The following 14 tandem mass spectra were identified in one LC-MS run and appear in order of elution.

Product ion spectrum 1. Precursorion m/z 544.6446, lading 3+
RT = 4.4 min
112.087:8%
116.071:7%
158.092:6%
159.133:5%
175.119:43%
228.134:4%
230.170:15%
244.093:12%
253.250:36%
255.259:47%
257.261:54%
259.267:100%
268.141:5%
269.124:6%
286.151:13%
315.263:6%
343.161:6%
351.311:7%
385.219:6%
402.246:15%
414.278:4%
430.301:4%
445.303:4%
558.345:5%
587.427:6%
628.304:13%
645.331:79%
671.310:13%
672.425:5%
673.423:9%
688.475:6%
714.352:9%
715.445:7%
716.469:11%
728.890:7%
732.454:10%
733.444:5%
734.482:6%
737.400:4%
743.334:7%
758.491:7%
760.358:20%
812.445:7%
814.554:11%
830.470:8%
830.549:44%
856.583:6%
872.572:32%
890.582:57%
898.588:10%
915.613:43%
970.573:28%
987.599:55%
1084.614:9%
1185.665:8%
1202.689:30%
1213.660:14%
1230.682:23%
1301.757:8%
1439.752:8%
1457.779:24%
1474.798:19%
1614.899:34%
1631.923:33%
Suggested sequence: [+229.1629]-GDK[+229.1629]IDENVQR
Probability: 0.90
Precursor error: +4.6 ppm
Cleavages seen: 4 of 9
Peak annotations:
- 645.331: y5
- 987.599: b5
- 175.119: y1
- 872.572: b4
- 970.573: b5-NH3
- 1457.779: b9
- 1230.682: b7
- 760.358: y6
- 230.170: whole tag
- 402.246: y3
- 1213.660: b7-NH3
- 286.151: y2-NH3
- 628.304: y5-NH3
- 112.087: R-NH3 immonium
- 743.334: y6-NH3
- 158.092: y1-NH3
- 385.219: y3-NH3
- 343.161: internal ENV

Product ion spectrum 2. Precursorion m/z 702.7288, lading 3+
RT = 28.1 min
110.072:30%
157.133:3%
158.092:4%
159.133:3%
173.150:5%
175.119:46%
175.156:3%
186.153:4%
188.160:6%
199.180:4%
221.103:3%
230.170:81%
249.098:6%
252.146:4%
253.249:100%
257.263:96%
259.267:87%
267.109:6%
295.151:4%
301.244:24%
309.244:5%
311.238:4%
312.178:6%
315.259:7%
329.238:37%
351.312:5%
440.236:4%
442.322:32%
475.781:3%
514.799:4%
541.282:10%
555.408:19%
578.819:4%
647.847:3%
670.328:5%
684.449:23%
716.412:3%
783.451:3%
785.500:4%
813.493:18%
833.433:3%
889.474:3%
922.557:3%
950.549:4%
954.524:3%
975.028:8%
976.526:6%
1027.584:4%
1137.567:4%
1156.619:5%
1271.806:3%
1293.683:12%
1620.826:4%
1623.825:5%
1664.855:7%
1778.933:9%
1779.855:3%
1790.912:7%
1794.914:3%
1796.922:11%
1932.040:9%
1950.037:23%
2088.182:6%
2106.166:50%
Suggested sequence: [+229.1629]-VLLEEHEK[+229.1629]ETQHR
Probability: 0.99
Precursor error: +0.5 ppm
Cleavages seen: 12 of 12
Peak annotations:
- 230.170: whole tag
- 2106.166: precursor
- 175.119: y1
- 329.238: b1
- 442.322: b2
- 110.072: H immonium
- 301.244: a1
- 684.449: b4
- 555.408: b3
- 813.493: b5
- 1293.683: y8
- 541.282: y4
- 1664.855: y11
- 312.178: y2
- 670.328: y5
- 1156.619: y7
- 158.092: y1-NH3
- 1027.584: y6
- 950.549: b6
- 440.236: y3
- 785.500: a5
- 578.819: y7²⁺
- 295.151: y2-NH3
- 889.474: y12²⁺
- 716.412: internal K[+229.1629]ETQ
- 922.557: a6
- 475.781: b6²⁺
- 783.451: b9²⁺

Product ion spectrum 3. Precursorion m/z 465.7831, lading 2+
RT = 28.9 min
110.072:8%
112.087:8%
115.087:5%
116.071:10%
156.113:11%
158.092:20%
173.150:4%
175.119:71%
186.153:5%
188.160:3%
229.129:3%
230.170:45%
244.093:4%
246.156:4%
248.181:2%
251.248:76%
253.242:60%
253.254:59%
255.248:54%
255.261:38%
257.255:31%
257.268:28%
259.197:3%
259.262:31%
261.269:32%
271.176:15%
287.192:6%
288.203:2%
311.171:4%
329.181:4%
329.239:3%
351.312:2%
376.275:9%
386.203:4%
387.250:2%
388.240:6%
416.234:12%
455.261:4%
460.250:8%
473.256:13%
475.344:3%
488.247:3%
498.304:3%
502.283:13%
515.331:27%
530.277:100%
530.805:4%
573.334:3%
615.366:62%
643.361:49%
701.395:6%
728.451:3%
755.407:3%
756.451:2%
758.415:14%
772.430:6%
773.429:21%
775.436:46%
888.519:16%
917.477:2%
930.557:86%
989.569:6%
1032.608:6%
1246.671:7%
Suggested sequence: [+229.1629]-GEGGILR
Probability: 0.98
Precursor error: +2.1 ppm
Cleavages seen: 6 of 6
Peak annotations:
- 530.277: b4
- 930.557: precursor
- 175.119: y1
- 615.366: a5
- 643.361: b5
- 230.170: whole tag
- 515.331: y5
- 158.092: y1-NH3
- 271.176: y2-NH3
- 502.283: a4
- 473.256: b3
- 416.234: b2
- 112.087: R-NH3 immonium
- 388.240: a2
- 287.192: b1
- 244.093: internal EGG
- 259.197: a1
- 498.304: y5-NH3
- 728.451: a6
- 288.203: y2
- 756.451: b6

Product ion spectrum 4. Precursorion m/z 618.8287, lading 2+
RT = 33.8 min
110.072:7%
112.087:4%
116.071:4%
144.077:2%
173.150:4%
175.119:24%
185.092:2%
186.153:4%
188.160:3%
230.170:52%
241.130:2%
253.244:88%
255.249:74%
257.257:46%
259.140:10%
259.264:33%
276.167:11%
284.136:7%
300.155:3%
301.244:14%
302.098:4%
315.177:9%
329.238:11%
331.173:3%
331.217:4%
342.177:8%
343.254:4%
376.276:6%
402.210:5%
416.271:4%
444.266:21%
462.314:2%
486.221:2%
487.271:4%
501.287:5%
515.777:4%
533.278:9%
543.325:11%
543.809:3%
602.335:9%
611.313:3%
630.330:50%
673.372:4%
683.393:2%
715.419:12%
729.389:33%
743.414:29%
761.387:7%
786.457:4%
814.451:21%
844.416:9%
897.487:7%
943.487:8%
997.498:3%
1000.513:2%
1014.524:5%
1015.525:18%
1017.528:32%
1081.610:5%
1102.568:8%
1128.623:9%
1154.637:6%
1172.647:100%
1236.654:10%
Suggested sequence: [+229.1629]-VDGELAM[+15.9949]TR
Probability: 0.99
Precursor error: +3.7 ppm
Cleavages seen: 8 of 8
Peak annotations:
- 230.170: whole tag
- 630.330: b4
- 729.389: y7-CH4SO
- 743.414: b5
- 175.119: y1
- 444.266: b2
- 814.451: b6
- 301.244: a1
- 715.419: a5
- 329.238: b1
- 543.325: y5-CH4SO
- 276.167: y2
- 259.140: y2-NH3
- 602.335: a4
- 844.416: y8-CH4SO
- 897.487: b7-CH4SO
- 501.287: b3
- 302.098: internal DGE
- 112.087: R-NH3 immonium
- 786.457: a6
- 416.271: a2
- 300.155: internal GEL

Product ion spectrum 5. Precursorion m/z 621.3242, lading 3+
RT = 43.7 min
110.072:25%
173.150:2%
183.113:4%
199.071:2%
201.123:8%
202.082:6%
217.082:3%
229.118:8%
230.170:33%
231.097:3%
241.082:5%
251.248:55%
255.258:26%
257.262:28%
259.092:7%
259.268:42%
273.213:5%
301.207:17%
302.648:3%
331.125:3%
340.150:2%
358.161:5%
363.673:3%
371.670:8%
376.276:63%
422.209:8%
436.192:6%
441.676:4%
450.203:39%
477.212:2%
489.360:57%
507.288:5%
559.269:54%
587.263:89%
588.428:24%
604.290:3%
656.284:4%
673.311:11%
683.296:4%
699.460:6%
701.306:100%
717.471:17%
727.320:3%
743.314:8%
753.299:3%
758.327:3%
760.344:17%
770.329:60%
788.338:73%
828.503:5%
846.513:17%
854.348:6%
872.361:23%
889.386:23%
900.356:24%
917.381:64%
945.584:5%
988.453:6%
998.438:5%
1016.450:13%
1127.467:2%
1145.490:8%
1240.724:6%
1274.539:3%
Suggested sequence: [+229.1629]-AC[+45.9877]HNSEVEEVIK[+229.1629]
Probability: 0.90
Peak annotations:
- 701.306: b4
- 587.263: b3
- 788.338: b5
- 917.381: b6
- 376.276: y1
- 770.329: b5-H2O
- 489.360: y2
- 559.269: a3
- 450.203: b2
- 230.170: whole tag
- 110.072: H immonium
- 900.356: b6-NH3
- 588.428: y3
- 889.386: a6
- 717.471: y4
- 760.344: a5
- 846.513: y5
- 301.207: b1
- 1016.450: b7
- 673.311: a4
- 229.118: internal EV
- 1145.490: b8
- 201.123: internal EV-CO
- 422.209: a2
- 259.092: internal EE
- 202.082: internal NS
- 988.453: a7
- 699.460: y4-H2O
- 828.503: y5-H2O
- 358.161: internal EVE
- 945.584: y6
- 998.438: b7-H2O
- 273.213: a1
- 241.082: internal EE-H2O
- 683.296: b4-H2O
- 217.082: internal SE
- 331.125: internal NSE
- 1274.539: b9
- 231.097: internal EE-CO
- 340.150: internal EVE-H2O
- 199.071: internal SE-H2O

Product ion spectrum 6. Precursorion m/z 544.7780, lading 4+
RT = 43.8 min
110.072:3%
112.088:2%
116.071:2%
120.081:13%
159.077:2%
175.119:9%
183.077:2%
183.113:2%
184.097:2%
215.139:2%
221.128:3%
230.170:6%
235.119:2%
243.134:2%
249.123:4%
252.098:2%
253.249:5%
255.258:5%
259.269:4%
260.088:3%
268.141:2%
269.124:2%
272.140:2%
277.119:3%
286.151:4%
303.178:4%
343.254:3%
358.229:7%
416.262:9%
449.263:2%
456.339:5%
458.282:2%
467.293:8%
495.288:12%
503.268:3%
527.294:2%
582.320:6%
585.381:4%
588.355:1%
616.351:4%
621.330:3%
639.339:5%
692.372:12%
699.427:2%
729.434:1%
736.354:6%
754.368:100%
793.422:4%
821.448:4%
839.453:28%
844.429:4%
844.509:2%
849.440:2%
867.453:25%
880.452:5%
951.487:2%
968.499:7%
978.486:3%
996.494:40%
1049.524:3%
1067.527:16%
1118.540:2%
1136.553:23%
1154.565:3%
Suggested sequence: [+229.1629]-QHSGDIEASAASTFEIQR
Probability: 0.99
Precursor error: +3.2 ppm
Cleavages seen: 16 of 17
Peak annotations:
- 754.368: b5
- 996.494: b7
- 839.453: a6
- 867.453: b6
- 1136.553: b9-H2O
- 1067.527: b8
- 120.081: F immonium
- 692.372: y5
- 495.288: b2
- 416.262: y3
- 175.119: y1
- 467.293: a2
- 968.499: a7
- 358.229: b1
- 582.320: b3
- 230.170: whole tag
- 736.354: b5-H2O
- 639.339: b4
- 880.452: y7
- 286.151: y2-NH3
- 793.422: y6
- 249.123: internal TF
- 303.178: y2
- 277.119: internal FE
- 1154.565: b9
- 110.072: H immonium
- 621.330: b4-H2O
- 978.486: b7-H2O
- 221.128: internal TF-CO
- 260.088: internal SGD
- 1049.524: b8-H2O
- 159.077: internal AS
- 243.134: internal IE
- 527.294: y4-H2O
- 215.139: internal IE-CO
- 849.440: b6-H2O
- 112.088: R-NH3 immonium
- 951.487: y8

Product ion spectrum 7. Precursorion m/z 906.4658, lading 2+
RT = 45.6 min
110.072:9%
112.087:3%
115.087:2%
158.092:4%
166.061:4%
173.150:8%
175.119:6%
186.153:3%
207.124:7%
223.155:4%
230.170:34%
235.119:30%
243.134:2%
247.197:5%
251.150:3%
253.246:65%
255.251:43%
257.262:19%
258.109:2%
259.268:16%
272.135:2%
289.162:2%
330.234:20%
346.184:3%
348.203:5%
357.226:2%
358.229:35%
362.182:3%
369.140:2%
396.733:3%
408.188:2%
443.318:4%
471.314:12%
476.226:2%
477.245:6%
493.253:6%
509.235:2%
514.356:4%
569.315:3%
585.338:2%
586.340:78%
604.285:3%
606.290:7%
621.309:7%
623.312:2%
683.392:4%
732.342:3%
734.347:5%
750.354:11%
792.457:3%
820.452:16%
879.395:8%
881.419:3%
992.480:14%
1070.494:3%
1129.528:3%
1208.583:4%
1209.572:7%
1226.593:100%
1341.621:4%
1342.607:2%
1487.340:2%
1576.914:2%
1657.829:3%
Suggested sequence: [+229.1629]-QLDPHIEEQFGGGR
Probability: 0.99
Precursor error: +0.3 ppm
Cleavages seen: 12 of 13
Peak annotations:
- 1226.593: y11
- 586.340: b3
- 358.229: b1
- 230.170: whole tag
- 235.119: internal PH
- 330.234: a1
- 820.452: b5
- 992.480: y9
- 471.314: b2
- 750.354: y7
- 110.072: H immonium
- 879.395: y8
- 606.290: internal PHIEE
- 1209.572: y11-NH3
- 621.309: y6
- 207.124: internal PH-CO
- 477.245: internal PHIE
- 493.253: y5
- 175.119: y1
- 348.203: internal PHI
- 734.347: internal PHIEEQ
- 443.318: a2
- 223.155: internal HI-CO
- 1208.583: y11-H2O
- 683.392: b4
- 158.092: y1-NH3
- 1341.621: y12
- 346.184: y4
- 604.285: y6-NH3
- 569.315: b3-NH3
- 251.150: internal HI
- 732.342: y7-H2O
- 792.457: a5
- 112.087: R-NH3 immonium
- 509.235: internal HIEE
- 243.134: internal IE
- 272.135: y3-NH3
- 476.226: y5-NH3
- 258.109: internal EQ
- 289.162: y3

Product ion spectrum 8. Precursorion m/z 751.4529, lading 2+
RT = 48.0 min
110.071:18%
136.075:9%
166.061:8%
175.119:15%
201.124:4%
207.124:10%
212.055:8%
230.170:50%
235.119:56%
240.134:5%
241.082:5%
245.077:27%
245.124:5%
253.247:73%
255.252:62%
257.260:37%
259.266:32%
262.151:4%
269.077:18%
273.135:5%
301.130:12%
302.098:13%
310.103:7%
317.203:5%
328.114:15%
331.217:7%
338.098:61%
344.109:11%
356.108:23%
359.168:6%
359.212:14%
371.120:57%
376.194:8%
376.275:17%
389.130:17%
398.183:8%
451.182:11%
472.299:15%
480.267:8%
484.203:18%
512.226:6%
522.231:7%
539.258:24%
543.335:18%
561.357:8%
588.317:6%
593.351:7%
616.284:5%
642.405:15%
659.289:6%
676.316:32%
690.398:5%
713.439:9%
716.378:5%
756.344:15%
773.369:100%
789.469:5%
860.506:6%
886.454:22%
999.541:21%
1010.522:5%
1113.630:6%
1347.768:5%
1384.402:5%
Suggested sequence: [+229.1629]-ELAVAVEGQK[+229.1629]
Probability: 0.90
Precursor error: -0.3 ppm
Cleavages seen: 8 of 9
Peak annotations:
- 230.170: whole tag
- 543.335: b3
- 376.275: y1
- 642.405: b4
- 472.299: b2
- 359.212: b1
- 713.439: b5
- 561.357: y3
- 331.217: a1
- 860.506: y6
- 690.398: y4
- 789.469: y5

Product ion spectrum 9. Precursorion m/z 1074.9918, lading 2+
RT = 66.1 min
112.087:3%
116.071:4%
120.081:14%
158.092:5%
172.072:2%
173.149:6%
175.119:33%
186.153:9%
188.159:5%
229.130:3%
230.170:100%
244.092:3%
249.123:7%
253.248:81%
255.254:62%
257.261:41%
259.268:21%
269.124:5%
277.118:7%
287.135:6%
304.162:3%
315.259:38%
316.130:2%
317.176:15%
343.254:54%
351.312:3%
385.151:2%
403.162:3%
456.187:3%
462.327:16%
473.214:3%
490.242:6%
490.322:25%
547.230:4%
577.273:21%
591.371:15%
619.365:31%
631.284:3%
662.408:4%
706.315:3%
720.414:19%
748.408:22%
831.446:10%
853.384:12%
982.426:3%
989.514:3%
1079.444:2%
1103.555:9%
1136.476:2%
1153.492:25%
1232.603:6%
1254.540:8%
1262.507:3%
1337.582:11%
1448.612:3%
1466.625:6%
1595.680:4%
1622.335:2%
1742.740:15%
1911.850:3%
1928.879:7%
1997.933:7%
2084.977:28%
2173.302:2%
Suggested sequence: [+229.1629]-LFEEM[+15.9949]TGNEFESWER
Probability: 0.99
Precursor error: +0.8 ppm
Cleavages seen: 13 of 14
Peak annotations:
- 230.170: whole tag
- 343.254: b1
- 315.259: a1
- 175.119: y1
- 619.365: b3
- 1153.492: y9
- 490.322: b2
- 748.408: b4
- 577.273: y4
- 720.414: a4
- 462.327: a2
- 1742.740: y14-CH4SO
- 591.371: a3
- 120.081: F immonium
- 853.384: y6
- 1337.582: y11-CH4SO
- 831.446: b5-CH4SO
- 1103.555: b8-CH4SO
- 1254.540: y10
- 1232.603: b9-CH4SO
- 490.242: y3
- 1466.625: y12-CH4SO
- 287.135: y2-NH3
- 158.092: y1-NH3
- 706.315: y5
- 473.214: y3-NH3
- 112.087: R-NH3 immonium
- 403.162: internal ESW
- 982.426: y7
- 304.162: y2
- 989.514: b7-CH4SO
- 385.151: internal ESW-H2O
- 1079.444: y8-NH3

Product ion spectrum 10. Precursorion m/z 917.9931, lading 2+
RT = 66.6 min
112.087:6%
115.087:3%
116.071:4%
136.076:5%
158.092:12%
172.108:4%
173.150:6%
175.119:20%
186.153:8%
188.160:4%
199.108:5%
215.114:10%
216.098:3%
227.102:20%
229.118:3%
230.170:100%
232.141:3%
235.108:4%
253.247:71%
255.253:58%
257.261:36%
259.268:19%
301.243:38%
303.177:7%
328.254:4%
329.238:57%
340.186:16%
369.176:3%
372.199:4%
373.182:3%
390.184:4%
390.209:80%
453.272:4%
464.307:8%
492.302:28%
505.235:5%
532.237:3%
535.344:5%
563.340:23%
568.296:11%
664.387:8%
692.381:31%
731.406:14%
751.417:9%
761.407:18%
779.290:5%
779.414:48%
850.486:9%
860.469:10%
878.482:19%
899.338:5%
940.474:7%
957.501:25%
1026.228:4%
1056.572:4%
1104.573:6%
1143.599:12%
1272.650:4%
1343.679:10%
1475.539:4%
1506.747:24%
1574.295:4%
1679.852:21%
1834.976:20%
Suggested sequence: [+229.1629]-VYAESVPELLDSAGR
Probability: 0.99
Precursor error: +2.2 ppm
Cleavages seen: 12 of 14
Peak annotations:
- 230.170: whole tag
- 390.209: y4
- 329.238: b1
- 779.414: b5
- 301.243: a1
- 692.381: b4
- 492.302: b2
- 957.501: y9
- 1506.747: y14
- 563.340: b3
- 227.102: internal PE
- 175.119: y1
- 1834.976: precursor
- 878.482: b6
- 761.407: b5-H2O
- 340.186: internal PEL
- 731.406: y7
- 1143.599: y11
- 158.092: y1-NH3
- 568.296: internal PELLD
- 1343.679: y13
- 860.469: b6-H2O
- 215.114: y2-NH3
- 850.486: a6
- 751.417: a5
- 664.387: a4
- 464.307: a2
- 940.474: y9-NH3
- 303.177: y3
- 1104.573: b8
- 112.087: R-NH3 immonium
- 505.235: y5
- 136.076: Y immonium
- 199.108: internal PE-CO
- 535.344: a3
- 1272.650: y12
- 1056.572: y10
- 235.108: internal YA
- 453.272: internal PELL
- 372.199: y4-H2O
- 373.182: y4-NH3
- 229.118: internal LD
- 216.098: internal SAG
- 232.141: y2

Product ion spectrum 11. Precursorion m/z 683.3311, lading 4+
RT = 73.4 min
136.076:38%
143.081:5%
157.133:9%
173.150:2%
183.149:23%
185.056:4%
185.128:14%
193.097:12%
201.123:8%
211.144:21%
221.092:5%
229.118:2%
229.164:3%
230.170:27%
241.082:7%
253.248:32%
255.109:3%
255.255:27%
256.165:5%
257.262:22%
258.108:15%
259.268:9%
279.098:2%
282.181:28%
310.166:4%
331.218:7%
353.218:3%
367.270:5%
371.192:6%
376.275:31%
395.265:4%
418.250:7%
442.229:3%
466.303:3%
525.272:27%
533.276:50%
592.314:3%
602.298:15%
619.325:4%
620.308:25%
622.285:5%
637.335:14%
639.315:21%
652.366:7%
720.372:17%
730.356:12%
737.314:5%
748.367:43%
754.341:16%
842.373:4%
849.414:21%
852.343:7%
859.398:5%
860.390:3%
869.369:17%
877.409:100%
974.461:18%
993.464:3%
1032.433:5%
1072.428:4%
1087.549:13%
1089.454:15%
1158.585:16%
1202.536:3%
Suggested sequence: [+229.1629]-TSDSQEPLAIAADIGYDDNC[+45.9877]K[+229.1629]
Probability: 0.90
Peak annotations:
- 877.409: b6
- 533.276: b3
- 748.367: b5
- 136.076: Y immonium
- 376.275: y1
- 282.181: internal PLA
- 525.272: y2
- 230.170: whole tag
- 620.308: b4
- 183.149: internal PL-CO
- 211.144: internal PL
- 639.315: y3
- 849.414: a6
- 974.461: b7
- 869.369: y5
- 720.372: a5
- 1158.585: b9
- 754.341: y4
- 1089.454: y7
- 258.108: internal QE
- 602.298: b4-H2O
- 185.128: internal LA
- 1087.549: b8
- 193.097: internal GY-CO
- 730.356: b5-H2O
- 157.133: internal LA-CO
- 201.123: internal DI-CO
- 331.218: b1
- 852.343: y5-NH3
- 418.250: b2
- 371.192: internal IAAD
- 1032.433: y6
- 737.314: y4-NH3
- 143.081: internal AA
- 622.285: y3-NH3
- 221.092: internal GY
- 859.398: b6-H2O
- 256.165: internal AIA
- 395.265: internal PLAI
- 1072.428: y7-NH3
- 466.303: internal PLAIA
- 860.390: b6-NH3
- 1202.536: y8
- 592.314: a4
- 279.098: internal YD
- 229.118: internal DI

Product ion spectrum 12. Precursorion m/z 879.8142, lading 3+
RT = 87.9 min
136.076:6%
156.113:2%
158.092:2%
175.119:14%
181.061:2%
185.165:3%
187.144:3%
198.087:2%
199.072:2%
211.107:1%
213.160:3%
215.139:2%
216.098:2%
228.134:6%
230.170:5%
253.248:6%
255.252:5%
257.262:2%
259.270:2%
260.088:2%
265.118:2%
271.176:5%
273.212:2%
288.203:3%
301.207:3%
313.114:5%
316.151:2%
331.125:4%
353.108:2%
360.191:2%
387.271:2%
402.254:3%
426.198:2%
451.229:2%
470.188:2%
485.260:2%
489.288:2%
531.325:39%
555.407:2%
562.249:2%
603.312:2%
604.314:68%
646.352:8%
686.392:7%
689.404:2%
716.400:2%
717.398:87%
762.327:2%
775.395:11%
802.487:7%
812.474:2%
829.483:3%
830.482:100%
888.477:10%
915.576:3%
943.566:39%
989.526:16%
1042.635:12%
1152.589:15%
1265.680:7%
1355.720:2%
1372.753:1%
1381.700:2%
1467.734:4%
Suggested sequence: [+229.1629]-ATSDLLLVQSDLYTLEDGSVIR
Probability: 0.99
Precursor error: +3.6 ppm
Cleavages seen: 19 of 21
Peak annotations:
- 830.482: b6
- 717.398: b5
- 604.314: b4
- 531.325: y5
- 943.566: b7
- 989.526: y9
- 1152.589: y10
- 175.119: y1
- 1042.635: b8
- 775.395: y7
- 888.477: y8
- 646.352: y6
- 802.487: a6
- 1265.680: y11
- 228.134: internal VQ
- 136.076: Y immonium
- 313.114: internal QSD-H2O
- 230.170: whole tag
- 271.176: y2-NH3
- 1467.734: y13
- 331.125: internal QSD
- 402.254: b2
- 185.165: internal LV-CO
- 301.207: b1
- 288.203: y2
- 213.160: internal LV
- 187.144: internal TL-CO
- 915.576: a7
- 158.092: y1-NH3
- 689.404: a5
- 216.098: internal QS
- 387.271: y3
- 198.087: internal QS-H2O
- 215.139: internal TL
- 265.118: internal YT
- 273.212: a1
- 1355.720: b11-NH3
- 489.288: b3
- 260.088: internal DGS
- 812.474: b6-H2O
- 316.151: internal SDL
- 1372.753: b11

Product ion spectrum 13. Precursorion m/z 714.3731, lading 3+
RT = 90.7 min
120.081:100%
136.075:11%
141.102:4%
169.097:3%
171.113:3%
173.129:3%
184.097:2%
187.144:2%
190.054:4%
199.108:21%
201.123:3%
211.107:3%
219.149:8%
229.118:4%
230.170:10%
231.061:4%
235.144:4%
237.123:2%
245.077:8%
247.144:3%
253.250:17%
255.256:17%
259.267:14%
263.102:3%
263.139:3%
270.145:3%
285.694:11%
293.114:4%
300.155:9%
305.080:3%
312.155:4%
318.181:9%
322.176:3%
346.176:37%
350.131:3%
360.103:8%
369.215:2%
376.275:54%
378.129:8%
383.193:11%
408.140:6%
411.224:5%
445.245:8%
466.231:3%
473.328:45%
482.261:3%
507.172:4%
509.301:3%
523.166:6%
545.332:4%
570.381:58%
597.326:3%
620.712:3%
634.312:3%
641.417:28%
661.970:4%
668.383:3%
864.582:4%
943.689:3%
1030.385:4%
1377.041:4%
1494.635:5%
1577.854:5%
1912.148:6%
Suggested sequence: [+42.0106]-GVFVFDDEYVSTVAPPK[+229.1629]
Probability: 0.90
Precursor error: +2.0 ppm
Cleavages seen: 7 of 16
Peak annotations:
- 120.081: F immonium
- 570.381: y3
- 376.275: y1
- 473.328: y2
- 346.176: b3
- 641.417: y4
- 199.108: b2
- 136.075: Y immonium
- 285.694: y3²⁺
- 230.170: whole tag
- 318.181: a3
- 219.149: internal VF-CO
- 360.103: internal DDE
- 378.129: internal FDD
- 245.077: internal DE
- 445.245: b4
- 408.140: internal DEY
- 523.166: internal DDEY
- 141.102: internal AP-CO
- 235.144: internal YV-CO
- 231.061: internal DD
- 293.114: internal EY
- 507.172: internal FDDE
- 171.113: a2
- 173.129: internal TV-CO
- 247.144: internal VF
- 169.097: internal AP
- 263.139: internal YV
- 201.123: internal TV
- 263.102: internal FD
- 369.215: internal TVAP

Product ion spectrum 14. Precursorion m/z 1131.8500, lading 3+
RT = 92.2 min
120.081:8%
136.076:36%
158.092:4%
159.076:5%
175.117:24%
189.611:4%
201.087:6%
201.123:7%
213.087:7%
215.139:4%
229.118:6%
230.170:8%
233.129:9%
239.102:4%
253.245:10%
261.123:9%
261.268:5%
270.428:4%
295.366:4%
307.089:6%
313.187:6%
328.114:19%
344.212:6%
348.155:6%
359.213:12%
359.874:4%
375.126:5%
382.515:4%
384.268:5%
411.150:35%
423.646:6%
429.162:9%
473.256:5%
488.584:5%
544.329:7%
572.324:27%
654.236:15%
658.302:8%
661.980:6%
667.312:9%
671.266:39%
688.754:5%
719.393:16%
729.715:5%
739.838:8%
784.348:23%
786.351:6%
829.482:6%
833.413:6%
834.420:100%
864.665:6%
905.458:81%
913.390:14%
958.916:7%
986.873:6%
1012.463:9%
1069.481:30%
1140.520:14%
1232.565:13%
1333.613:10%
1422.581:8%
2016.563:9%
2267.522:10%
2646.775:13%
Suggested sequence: [+229.1629]-ENVFDAPDDTYILDSAEEAGVELPYSC[+45.9877]R
Probability: 0.90
Peak annotations:
- 834.420: b5
- 905.458: b6
- 671.266: y5
- 136.076: Y immonium
- 411.150: y3
- 1069.481: y9
- 572.324: b3
- 175.117: y1
- 784.348: y6
- 328.114: internal PDD
- 719.393: b4
- 654.236: y5-NH3
- 1140.520: y10
- 913.390: y7
- 1232.565: b9
- 359.213: b1
- 1333.613: b10
- 233.129: internal PY-CO
- 429.162: internal PDDT
- 261.123: internal PY
- 1012.463: y8
- 230.170: whole tag
- 120.081: F immonium
- 213.087: internal PD
- 201.123: internal LD-CO
- 544.329: a3
- 348.155: internal PYS
- 229.118: internal LD
- 201.087: internal AE
- 307.089: y2-NH3
- 159.076: internal SA
- 473.256: b2
- 158.092: y1-NH3

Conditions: The sample was taken from Lathyrus oleraceus subsp. oleraceus. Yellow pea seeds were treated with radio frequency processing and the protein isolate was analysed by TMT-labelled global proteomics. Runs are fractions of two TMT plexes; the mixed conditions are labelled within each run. Sample details: material: seed protein isolate. Proteins were cut into peptides with trypsin. The mass spectrometer used for acquisition was Q Exactive.